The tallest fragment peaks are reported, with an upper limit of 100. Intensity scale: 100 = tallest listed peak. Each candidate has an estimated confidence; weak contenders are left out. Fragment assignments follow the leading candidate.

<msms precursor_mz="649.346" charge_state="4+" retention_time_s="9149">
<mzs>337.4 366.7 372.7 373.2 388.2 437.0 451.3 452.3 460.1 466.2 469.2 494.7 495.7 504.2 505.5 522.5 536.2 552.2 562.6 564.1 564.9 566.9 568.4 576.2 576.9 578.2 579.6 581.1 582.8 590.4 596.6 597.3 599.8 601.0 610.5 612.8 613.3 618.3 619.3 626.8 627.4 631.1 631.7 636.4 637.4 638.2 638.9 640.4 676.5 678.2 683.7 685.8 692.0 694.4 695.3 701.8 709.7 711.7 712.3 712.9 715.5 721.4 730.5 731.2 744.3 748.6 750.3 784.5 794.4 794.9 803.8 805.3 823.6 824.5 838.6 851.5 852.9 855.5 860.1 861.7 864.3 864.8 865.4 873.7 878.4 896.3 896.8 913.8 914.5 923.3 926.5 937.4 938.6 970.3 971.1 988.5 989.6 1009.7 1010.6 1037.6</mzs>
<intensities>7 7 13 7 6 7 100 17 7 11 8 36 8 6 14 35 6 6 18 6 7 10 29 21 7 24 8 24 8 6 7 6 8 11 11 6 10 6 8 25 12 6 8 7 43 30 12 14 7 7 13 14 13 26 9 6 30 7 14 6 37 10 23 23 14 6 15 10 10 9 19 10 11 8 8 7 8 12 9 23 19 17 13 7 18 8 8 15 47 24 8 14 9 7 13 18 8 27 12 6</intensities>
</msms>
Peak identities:
y1 451.3
y3 637.4
y2 522.5
y11²⁺ 730.5
y13²⁺ 861.7
b7 988.5
y1 iso1 452.3
b5 744.3
b6-H2O 855.5
b12²⁺ 794.4
Possible identities:
- [TMTpro]-VGDPAEDFGTFFSAVIDAK[TMTpro] [confident, 99%]
Modifications: a TMTpro tag on the N-terminus and a TMTpro tag on K19
Elemental formula: C107[13C]14H182N22[15N]4O36
Theoretical neutral mass: 2593.3561 Da
Backbone bonds with an ion: 8 of 18
Protein match: Delta-1-pyrroline-5-carboxylate dehydrogenase, mitochondrial (Aldh4a1, Q8CHT0)
Protein positions: 376-394
Organism: Mus musculus
Measured neutral mass: 2593.355 Da
Order taken from the database: V1-A5, G9-F12, S13-I16

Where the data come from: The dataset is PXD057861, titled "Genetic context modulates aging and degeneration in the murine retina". Organism(s): Mus musculus. Conditions of this sample: material: retina; mixed conditions: nine mouse strains at 4, 12 and 18 months, both sexes, plus pooled carrier channel. The peptides come from proteins digested with trypsin. Measured on Orbitrap Eclipse (CID). Low-resolution MS/MS; allow 0.5 m/z on fragment masses.